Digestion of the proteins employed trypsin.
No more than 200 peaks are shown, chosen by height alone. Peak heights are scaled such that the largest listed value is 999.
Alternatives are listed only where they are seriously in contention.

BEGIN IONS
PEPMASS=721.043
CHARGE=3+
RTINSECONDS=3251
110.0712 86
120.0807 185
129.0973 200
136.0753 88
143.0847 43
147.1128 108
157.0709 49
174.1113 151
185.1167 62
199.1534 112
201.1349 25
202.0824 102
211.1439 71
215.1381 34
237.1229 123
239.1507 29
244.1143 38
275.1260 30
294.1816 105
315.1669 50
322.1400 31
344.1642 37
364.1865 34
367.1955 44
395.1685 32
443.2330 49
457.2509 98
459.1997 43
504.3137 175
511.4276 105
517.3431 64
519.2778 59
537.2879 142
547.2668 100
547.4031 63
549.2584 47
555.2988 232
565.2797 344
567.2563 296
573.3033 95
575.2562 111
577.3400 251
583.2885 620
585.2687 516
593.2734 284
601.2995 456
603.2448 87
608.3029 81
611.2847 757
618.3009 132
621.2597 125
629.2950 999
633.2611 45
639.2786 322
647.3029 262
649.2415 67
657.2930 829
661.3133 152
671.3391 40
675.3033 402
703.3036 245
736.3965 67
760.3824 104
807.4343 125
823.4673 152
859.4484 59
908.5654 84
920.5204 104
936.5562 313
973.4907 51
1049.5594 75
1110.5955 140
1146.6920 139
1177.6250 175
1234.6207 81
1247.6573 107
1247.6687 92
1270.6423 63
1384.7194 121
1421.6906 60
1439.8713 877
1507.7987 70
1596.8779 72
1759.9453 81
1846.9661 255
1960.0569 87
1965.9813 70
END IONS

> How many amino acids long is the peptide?
19 residues.

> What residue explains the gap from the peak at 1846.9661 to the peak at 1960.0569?
Spacing 113.0908 -> leucine or isoleucine (L/I), residue mass 113.0841.

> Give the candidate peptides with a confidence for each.
* NSLSYLVHHGMVFVPLGYK (0.90)

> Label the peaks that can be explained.
H immonium (110.07); F immonium (120.08); Y immonium (136.08); y_1 (147.11); b_2 (202.08); b_3 (315.17); LSY internal (364.19); y_3 (367.20); y_5 (577.34); b_11-18^2+ (611.28); b_6-17 (661.31); b_7-17 (760.38); y_7 (823.47); y_10 (1110.60); y_11 (1247.66); y_12 (1384.72); y_14 (1596.88); y_15 (1759.95); y_16 (1846.97); y_17 (1960.06)

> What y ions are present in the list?
y1, y3, y5, y7, y10, y11, y12, y14, y15, y16 and y17.